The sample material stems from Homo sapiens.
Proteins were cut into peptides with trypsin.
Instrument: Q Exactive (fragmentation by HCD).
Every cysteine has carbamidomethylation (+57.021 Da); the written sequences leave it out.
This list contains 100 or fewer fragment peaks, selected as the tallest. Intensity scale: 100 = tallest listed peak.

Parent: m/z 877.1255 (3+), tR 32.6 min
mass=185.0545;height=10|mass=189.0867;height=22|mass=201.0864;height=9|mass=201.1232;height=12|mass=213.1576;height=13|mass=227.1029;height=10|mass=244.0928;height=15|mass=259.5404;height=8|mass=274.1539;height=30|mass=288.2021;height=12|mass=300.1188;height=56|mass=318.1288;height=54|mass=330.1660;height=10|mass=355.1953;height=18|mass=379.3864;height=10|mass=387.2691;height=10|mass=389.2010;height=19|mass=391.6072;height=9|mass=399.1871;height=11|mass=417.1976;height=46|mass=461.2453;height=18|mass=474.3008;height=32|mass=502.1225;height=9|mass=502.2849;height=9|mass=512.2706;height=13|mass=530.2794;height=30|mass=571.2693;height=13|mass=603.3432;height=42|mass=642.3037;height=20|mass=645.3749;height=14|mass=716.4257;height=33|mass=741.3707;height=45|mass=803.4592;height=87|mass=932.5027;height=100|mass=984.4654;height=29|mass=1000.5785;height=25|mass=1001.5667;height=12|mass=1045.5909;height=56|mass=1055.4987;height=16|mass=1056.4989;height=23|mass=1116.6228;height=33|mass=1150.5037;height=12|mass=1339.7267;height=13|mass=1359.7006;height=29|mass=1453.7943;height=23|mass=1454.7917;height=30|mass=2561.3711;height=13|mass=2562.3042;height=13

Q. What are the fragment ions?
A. y2 = 288.2021, y3 = 387.2691, y4 = 474.3008, y5 = 603.3432, y6 = 716.4257, y7 = 803.4592, y8 = 932.5027, y9 = 1045.5909, y10 = 1116.6228, y12 = 1359.7006, b2 = 189.0867, b3 = 318.1288, b4 = 417.1976, b5 = 530.2794, b3-H2O = 300.1188, b4-H2O = 399.1871, b5-H2O = 512.2706, a4 = 389.2010, a5 = 502.2849, internal EA = 201.0864, internal SL = 201.1232, internal VL = 213.1576, internal PE = 227.1029, internal NE = 244.0928, internal TEV = 330.1660, internal PEK = 355.1953, internal PEKTD = 571.2693, internal PEKTDA = 642.3037

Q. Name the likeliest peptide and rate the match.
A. STEVLPEKTDAVNEALESLESVLR [99%]

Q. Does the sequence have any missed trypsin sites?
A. Yes, 1: after K8.

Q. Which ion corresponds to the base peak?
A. m/z 932.5027 is assigned as y8, that is, the last 8 residues (ESLESVLR), charge 1+.